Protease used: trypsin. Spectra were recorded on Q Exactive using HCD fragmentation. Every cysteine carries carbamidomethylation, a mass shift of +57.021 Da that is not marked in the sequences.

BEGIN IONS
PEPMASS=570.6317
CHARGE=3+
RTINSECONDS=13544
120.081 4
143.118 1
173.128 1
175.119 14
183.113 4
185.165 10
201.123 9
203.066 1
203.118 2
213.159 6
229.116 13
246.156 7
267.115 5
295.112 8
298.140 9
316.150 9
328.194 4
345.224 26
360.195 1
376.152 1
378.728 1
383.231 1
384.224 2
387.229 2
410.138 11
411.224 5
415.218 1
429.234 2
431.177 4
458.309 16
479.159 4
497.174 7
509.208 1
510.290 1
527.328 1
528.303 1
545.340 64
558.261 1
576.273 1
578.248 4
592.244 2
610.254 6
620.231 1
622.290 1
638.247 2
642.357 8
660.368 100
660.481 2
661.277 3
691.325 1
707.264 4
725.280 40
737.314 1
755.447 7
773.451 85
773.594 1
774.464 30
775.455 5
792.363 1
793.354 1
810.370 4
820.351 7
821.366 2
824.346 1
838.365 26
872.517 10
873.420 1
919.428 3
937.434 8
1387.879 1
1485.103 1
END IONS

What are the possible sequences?
MYDSLDLVIDSIVAR
Match probability: 99%
Other candidates: nothing close

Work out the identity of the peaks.
int. SL-CO 173.128, y(1) 175.119, int. SL-H2O 183.113, int. LV-CO 185.165, int. SL 201.123, int. DS 203.066, int. LV 213.159, int. LD 229.116, y(2) 246.156, a(2) 267.115, b(2) 295.112, int. DSL-H2O 298.140, int. DSL 316.150, y(3) 345.224, y(7)^2 387.229, b(3) 410.138, int. VIDS 415.218, int. SLDL 429.234, int. DSLD 431.177, y(4) 458.309, b(4)-H2O 479.159, b(4) 497.174, y(5)-H2O 527.328, y(5) 545.340, b(5)-H2O 592.244, b(5) 610.254, y(6)-H2O 642.357, y(6) 660.368, b(6)-H2O 707.264, b(6) 725.280, y(7)-H2O 755.447, y(7) 773.451, a(7) 810.370, b(7)-H2O 820.351, b(7) 838.365, y(8) 872.517, b(8)-H2O 919.428, b(8) 937.434

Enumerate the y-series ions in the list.
y1, y2, y3, y4, y5, y6, y7 and y8.

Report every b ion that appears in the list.
b2, b3, b4, b5, b6, b7 and b8.

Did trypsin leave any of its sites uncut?
No, none.

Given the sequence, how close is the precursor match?
The m/z calculates to 570.6308, so the error is +1.6 ppm.